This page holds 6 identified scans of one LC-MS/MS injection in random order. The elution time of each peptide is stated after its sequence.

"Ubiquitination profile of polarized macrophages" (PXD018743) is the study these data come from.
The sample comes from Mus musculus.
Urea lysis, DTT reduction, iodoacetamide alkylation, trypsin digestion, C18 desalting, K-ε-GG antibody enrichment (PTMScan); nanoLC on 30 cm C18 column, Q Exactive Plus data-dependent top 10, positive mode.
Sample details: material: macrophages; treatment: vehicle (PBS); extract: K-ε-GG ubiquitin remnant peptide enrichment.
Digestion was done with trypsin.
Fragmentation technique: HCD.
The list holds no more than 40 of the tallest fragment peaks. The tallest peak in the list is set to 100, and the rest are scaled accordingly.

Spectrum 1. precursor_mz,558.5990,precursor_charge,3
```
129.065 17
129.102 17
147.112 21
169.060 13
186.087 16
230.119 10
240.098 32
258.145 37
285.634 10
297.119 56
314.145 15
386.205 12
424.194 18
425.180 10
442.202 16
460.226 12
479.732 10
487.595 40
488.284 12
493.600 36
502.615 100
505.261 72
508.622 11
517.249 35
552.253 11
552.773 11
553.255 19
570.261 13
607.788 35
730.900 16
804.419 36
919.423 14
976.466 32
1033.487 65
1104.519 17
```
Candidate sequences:
* QGQQQAGGDGK[GG]TEQK, probability 0.99
Peak assignments: internal AG = 129.065, y1-H2O = 129.102, y1 = 147.112, b2-NH3 = 169.060, b2 = 186.087, y2-NH3 = 258.145, b3-NH3 = 297.119, b3 = 314.145, y3-H2O = 386.205, b4-H2O = 424.194, b4-NH3 = 425.180, b4 = 442.202, y7++ = 460.226, y8-H2O++ = 479.732, y4 = 505.261, y9++ = 517.249, b5-H2O = 552.253, y10++ = 552.773, b5 = 570.261, y11-H2O++ = 607.788, y6 = 804.419, y8 = 976.466, y9 = 1033.487, y10 = 1104.519
Elution time: 15.0 minutes

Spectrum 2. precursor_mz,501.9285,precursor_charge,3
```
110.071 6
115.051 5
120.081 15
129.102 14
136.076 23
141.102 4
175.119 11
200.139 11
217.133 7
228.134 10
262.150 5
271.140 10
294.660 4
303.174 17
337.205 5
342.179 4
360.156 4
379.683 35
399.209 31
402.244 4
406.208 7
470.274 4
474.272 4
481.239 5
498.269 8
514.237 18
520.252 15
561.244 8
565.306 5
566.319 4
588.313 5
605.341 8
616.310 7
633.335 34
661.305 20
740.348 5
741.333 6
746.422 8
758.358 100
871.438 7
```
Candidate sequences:
* YK[GG]NILPFDHSR, probability 0.99
Peak assignments: imm(H) = 110.071, imm(F) = 120.081, imm(Y) = 136.076, y1 = 175.119, internal NI-CO = 200.139, internal NI = 228.134, y2 = 262.150, internal PFD = 360.156, y6++ = 379.683, y3 = 399.209, b2 = 406.208, internal K[GG]NI = 470.274, y4 = 514.237, b3 = 520.252, a4 = 605.341, b4-NH3 = 616.310, b4 = 633.335, y5 = 661.305, y6-H2O = 740.348, y6-NH3 = 741.333, b5 = 746.422, y6 = 758.358, y7 = 871.438
Elution time: 46.3 minutes

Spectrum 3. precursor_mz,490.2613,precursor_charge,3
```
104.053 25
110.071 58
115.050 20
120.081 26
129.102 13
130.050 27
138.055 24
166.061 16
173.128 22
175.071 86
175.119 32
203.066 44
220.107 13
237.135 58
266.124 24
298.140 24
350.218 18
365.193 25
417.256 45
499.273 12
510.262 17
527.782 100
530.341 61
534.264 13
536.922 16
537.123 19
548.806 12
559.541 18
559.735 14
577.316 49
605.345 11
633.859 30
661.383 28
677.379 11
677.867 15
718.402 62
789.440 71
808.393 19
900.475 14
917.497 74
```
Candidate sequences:
* DSIVHQAGMLK[GG]R, probability 0.99
Peak assignments: imm(M) = 104.053, imm(H) = 110.071, a2 = 175.071, y1 = 175.119, b2 = 203.066, internal VH = 237.135, internal HQ = 266.124, b3-H2O = 298.140, internal IVH = 350.218, internal VHQ = 365.193, y2 = 417.256, y8++ = 527.782, y3 = 530.341, b5-H2O = 534.264, y9++ = 577.316, y10++ = 633.859, y4 = 661.383, y11++ = 677.379, y5 = 718.402, y6 = 789.440, b8 = 808.393, y7-NH3 = 900.475, y7 = 917.497
Elution time: 38.1 minutes

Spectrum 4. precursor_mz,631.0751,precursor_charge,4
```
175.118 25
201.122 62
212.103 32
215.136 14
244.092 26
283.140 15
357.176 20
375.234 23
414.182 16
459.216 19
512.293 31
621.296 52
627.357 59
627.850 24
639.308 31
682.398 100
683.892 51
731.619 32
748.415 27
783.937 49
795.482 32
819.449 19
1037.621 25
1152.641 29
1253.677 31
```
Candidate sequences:
* QDLPNAMNAAEITDK[GG]LGLHSLR, probability 0.99
Peak assignments: y1 = 175.118, internal SL = 201.122, internal PN = 212.103, internal IT = 215.136, b2 = 244.092, internal PNA = 283.140, b3 = 357.176, y3 = 375.234, internal PNAM = 414.182, internal TDK[GG] = 459.216, y4 = 512.293, b6-H2O = 621.296, y10++ = 627.357, b6 = 639.308, y6 = 682.398, y11++ = 683.892, y12++ = 748.415, y13++ = 783.937, y7 = 795.482, y14++ = 819.449, y8 = 1037.621, y9 = 1152.641
Elution time: 69.2 minutes

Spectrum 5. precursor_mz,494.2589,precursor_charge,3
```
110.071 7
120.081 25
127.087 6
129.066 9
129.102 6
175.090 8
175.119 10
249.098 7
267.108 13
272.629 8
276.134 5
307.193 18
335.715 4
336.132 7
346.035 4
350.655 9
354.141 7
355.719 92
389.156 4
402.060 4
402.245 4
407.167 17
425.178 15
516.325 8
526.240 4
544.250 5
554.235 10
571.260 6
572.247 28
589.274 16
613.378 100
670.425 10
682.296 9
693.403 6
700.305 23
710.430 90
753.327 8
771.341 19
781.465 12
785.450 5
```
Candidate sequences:
* EHSAFQAPPVK[GG]R, probability 0.99
Peak assignments: imm(H) = 110.071, imm(F) = 120.081, y1 = 175.119, b2-H2O = 249.098, b2 = 267.108, internal FQ = 276.134, y4++ = 307.193, b3-H2O = 336.132, b6++ = 350.655, b3 = 354.141, y5++ = 355.719, b4-H2O = 407.167, b4 = 425.178, y3 = 516.325, a5 = 544.250, b5-H2O = 554.235, b5 = 572.247, y4 = 613.378, b6-H2O = 682.296, y5-NH3 = 693.403, b6 = 700.305, y5 = 710.430, b7-H2O = 753.327, b7 = 771.341, y6 = 781.465
Elution time: 29.9 minutes

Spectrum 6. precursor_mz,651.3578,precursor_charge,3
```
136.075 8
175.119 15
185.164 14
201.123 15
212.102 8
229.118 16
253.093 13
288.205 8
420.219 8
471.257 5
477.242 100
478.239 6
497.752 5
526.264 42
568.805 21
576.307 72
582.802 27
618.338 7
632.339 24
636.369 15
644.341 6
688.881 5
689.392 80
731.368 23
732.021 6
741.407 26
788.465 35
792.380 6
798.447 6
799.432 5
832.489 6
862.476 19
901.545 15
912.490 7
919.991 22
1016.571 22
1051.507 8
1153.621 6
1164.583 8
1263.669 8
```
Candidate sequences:
* LDK[GG]SQIHDIVLVGGSTR, probability 0.99
Peak assignments: y1 = 175.119, a2 = 201.123, b2 = 229.118, internal HD = 253.093, y4 = 420.219, b3 = 471.257, y5 = 477.242, b8++ = 526.264, y11-NH3++ = 568.805, y6 = 576.307, b9++ = 582.802, b10++ = 632.339, b11++ = 688.881, y7 = 689.392, y14++ = 741.407, y8 = 788.465, b6 = 799.432, y15++ = 862.476, y9 = 901.545, y16++ = 919.991, y10 = 1016.571, b8 = 1051.507, y11 = 1153.621, b10 = 1263.669
Elution time: 52.0 minutes